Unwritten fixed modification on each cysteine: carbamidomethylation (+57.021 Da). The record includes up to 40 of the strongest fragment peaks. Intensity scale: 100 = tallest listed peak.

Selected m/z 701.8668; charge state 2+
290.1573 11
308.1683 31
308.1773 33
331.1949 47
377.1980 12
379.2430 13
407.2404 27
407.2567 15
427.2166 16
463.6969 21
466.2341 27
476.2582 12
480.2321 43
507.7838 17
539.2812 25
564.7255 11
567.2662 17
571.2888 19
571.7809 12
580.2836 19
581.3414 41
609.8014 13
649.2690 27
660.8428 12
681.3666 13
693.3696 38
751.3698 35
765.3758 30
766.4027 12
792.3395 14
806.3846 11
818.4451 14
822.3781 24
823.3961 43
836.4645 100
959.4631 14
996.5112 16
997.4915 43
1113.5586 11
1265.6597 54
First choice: HGLVCPSAHISPK
Probability: 99%
Competing matches: nothing close
Molecular formula: C61H99N19O17S | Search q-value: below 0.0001 | Taxon: Caulobacter vibrioides | Precursor neutral mass: 1401.719 Da | Residues whose order the peaks leave open: G2-L3, P6-S7, P12-K13
Peak assignments:
- 290.1573: b3-H2O
- 308.1683: b3
- 331.1949: y3
- 379.2430: a4
- 407.2404: b4
- 480.2321: b9²⁺
- 539.2812: y10-H2O²⁺
- 567.2662: b5
- 571.2888: b11-H2O²⁺
- 580.2836: b11²⁺
- 581.3414: y5
- 751.3698: b7
- 818.4451: y8-H2O
- 822.3781: b8
- 836.4645: y8
- 959.4631: b9
- 996.5112: y9
- 1265.6597: y12

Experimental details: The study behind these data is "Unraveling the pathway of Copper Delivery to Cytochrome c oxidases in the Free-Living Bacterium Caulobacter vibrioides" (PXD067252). Origin (species): Caulobacter vibrioides NA1000. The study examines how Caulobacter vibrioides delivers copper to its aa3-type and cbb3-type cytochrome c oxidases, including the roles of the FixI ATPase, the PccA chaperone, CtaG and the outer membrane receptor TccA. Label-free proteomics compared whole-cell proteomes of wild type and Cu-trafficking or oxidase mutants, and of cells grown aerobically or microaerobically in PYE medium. Recorded for this sample: strain: NA1000; material: whole cells. Proteins were digested with trypsin. Mass spectrometer: timsTOF Pro.